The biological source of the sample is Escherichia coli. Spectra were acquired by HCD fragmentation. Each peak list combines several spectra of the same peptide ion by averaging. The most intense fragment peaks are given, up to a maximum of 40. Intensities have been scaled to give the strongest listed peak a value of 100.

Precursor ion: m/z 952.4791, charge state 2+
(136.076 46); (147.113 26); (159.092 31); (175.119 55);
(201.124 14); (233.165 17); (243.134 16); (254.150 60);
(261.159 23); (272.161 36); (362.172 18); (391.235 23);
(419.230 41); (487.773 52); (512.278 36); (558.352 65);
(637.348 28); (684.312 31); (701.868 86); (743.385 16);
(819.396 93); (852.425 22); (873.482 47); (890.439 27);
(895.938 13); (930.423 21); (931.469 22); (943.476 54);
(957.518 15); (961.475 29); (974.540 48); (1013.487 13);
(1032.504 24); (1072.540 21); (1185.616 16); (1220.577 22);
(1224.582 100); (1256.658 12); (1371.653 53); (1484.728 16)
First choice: ISWDEALDTISDNLRR
Est. probability: 0.99
Mods: none | Elemental formula: C81H130N24O29 | Monoisotopic mass: 1902.9436 Da | Share of listed intensity explained: 41% | Protein: Probable dimethyl sulfoxide reductase chain YnfF (ynfF, P77783) | Protein positions: 133-148 | Organism: Escherichia coli | Stretches of unproven order: W3-D4, A6-D8, T9-D12, N13-R15
Fragment matches: imm. W (159.09) | y1 (175.12) | b2 (201.12) | y8^2+ (487.77) | y4 (558.35) | y11^2+ (637.35) | y12^2+ (701.87) | y6-NH3 (743.39) | y14^2+ (852.43) | y15^2+ (895.94) | b8 (930.42) | parent-H2O^2+ (943.48) | y8-NH3 (957.52) | y8 (974.54) | y9-NH3 (1072.54) | y10-NH3 (1185.62) | y11-NH3 (1256.66)